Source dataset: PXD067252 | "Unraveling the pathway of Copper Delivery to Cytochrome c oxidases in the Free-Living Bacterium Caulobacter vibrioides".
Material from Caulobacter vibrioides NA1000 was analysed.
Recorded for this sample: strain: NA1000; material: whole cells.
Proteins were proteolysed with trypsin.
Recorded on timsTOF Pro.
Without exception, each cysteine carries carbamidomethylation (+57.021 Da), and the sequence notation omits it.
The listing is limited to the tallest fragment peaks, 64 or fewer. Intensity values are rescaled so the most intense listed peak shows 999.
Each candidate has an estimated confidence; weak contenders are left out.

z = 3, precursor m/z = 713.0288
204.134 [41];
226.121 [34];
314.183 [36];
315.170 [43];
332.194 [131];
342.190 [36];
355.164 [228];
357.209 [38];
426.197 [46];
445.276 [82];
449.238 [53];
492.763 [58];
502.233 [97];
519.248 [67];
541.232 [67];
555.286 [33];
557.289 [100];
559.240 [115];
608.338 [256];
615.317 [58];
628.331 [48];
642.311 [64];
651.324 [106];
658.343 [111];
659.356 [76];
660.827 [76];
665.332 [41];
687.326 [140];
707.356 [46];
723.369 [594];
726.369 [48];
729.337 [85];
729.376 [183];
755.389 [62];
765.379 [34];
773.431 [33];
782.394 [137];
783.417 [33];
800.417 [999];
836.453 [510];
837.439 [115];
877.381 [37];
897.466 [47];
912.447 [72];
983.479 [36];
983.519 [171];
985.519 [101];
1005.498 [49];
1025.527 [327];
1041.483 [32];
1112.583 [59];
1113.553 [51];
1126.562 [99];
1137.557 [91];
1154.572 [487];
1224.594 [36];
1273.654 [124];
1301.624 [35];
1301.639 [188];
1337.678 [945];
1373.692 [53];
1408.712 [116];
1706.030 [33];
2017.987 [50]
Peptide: LKEGETAAPQEFIDYLQGK 0.99
Modified residues: none; Intensity explained: 74%; Cleavages seen: 13 of 18; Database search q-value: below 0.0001; Precursor neutral mass: 2136.065 Da
Ion assignments: 204.134 is y2, 314.183 is y3-H2O, 315.170 is y3-NH3, 332.194 is y3, 355.164 is PQE internal, 426.197 is APQE internal, 445.276 is y4, 449.238 is b9 2+, 502.233 is PQEF internal, 557.289 is b5, 608.338 is y5, 615.317 is PQEFI internal, 642.311 is b12-H2O 2+, 651.324 is b12 2+, 658.343 is b6, 660.827 is y11-NH3 2+, 707.356 is precursor-NH3 3+, 723.369 is y6, 729.376 is b7, 765.379 is b14 2+, 800.417 is b8, 836.453 is y7, 897.466 is b9, 983.519 is y8, 1025.527 is b10, 1154.572 is b11, 1301.639 is b12, 1337.678 is y11, 1408.712 is y12